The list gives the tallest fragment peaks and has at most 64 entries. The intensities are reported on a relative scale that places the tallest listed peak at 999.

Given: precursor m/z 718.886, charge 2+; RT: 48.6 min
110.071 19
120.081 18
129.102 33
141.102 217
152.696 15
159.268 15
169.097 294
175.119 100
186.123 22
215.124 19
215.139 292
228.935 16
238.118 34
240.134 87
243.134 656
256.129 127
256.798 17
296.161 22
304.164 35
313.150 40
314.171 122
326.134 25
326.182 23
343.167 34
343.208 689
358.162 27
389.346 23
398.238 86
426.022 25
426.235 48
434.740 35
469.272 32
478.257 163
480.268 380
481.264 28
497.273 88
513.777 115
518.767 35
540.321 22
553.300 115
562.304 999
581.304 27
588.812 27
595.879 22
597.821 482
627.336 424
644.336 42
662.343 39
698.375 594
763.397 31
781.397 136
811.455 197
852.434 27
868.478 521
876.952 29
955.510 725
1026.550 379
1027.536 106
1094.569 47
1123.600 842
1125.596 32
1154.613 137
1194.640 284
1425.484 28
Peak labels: y(1) +R 175.119 | y(3) +PA 343.208 | y(4) +H 480.268 | y(5) +F 627.336 | y(6) +A 698.375 | y(7) +L 811.455 | y(8) +G 868.478 | y(8)^2 434.740 | y(9) +S 955.510 | y(9)^2 478.257 | y(10) +A 1026.550 | y(10)^2 513.777 | y(11) +P 1123.600 | y(11)^2 562.304 | y(12) +A 1194.640 | y(12)^2 597.821 | y(13)^2 +E 662.343 | b(2) +LE 243.134 | b(3) +A 314.171 | b(11) 1094.569 | y(3)-NH3 326.182 | y(11)-H2O^2 553.300 | y(12)-H2O^2 588.812 | b(3)-H2O 296.161 | a(2) 215.139 | int AP-CO 141.102 | int AP 169.097 | int PAS-H2O 238.118 | int APA 240.134 | int PAS 256.129 | int PASG 313.150 | int PASGL 426.235 | int PASGLA 497.273 | imm(H) 110.071 | imm(F) 120.081
Possible peptides:
1) LEAPASGLAFHPAR - almost certain, 99%
Modified residues: none | Molecular formula: C65H101N19O18 | Matched intensity: 89% | Protein match: WD repeat-containing protein 55 (WDR55, Q9H6Y2) | Observed mass: 1435.757 Da

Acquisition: The sample was taken from Homo sapiens. MS2 fragmentation method: HCD.